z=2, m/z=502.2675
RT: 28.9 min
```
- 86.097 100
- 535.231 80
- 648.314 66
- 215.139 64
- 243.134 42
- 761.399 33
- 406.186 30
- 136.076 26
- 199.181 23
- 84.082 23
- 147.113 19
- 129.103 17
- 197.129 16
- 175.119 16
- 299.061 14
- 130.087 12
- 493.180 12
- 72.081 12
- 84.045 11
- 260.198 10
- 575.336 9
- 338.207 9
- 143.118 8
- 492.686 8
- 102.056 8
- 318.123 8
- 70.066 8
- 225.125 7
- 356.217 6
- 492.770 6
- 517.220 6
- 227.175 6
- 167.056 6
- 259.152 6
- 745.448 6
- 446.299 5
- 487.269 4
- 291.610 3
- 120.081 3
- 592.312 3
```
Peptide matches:
1. ELLIEAC[+57.0215]R, 0.99
Mods: carbamidomethylation on C7
Theoretical neutral mass: 1002.5168 Da
Precursor error: +3.6 ppm
Cleavages seen: 5 of 7
From protein: Uncharacterized protein (BJF96_g7882, A0A2J8EBQ9)
Order not shown by the fragments: E1-L2, A6-C7
Fragment assignments:
```
- 86.097 100 (immonium L/I)
- 535.231 80 (y4)
- 648.314 66 (y5)
- 215.139 64 (a2)
- 243.134 42 (b2)
- 761.399 33 (y6)
- 406.186 30 (y3)
- 136.076 26 (?)
- 199.181 23 (internal LL-CO)
- 84.082 23 (?)
- 147.113 19 (?)
- 129.103 17 (?)
- 197.129 16 (?)
- 175.119 16 (y1)
- 299.061 14 (?)
- 130.087 12 (?)
- 493.180 12 (?)
- 72.081 12 (?)
- 84.045 11 (immonium E-H2O)
- 260.198 10 (?)
- 575.336 9 (?)
- 338.207 9 (b3-H2O)
- 143.118 8 (?)
- 492.686 8 (?)
- 102.056 8 (a1)
- 318.123 8 (y2-NH3)
- 70.066 8 (?)
- 225.125 7 (b2-H2O)
- 356.217 6 (b3)
- 492.770 6 (?)
- 517.220 6 (y4-H2O)
- 227.175 6 (internal LL)
- 167.056 6 (?)
- 259.152 6 (?)
- 745.448 6 (?)
- 446.299 5 (?)
- 487.269 4 (?)
- 291.610 3 (?)
- 120.081 3 (?)
- 592.312 3 (?)
```

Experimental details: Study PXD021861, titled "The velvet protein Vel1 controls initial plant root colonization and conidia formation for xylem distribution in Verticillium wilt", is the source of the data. The material is from Verticillium dahliae JR2. Sample details: strain: JR2; material: vegetative mycelium; medium: potato dextrose medium; time: 72 h growth; extract: GFP-Trap affinity pull-down eluate. Protease for the digest: trypsin. Acquired on Q Exactive HF with HCD.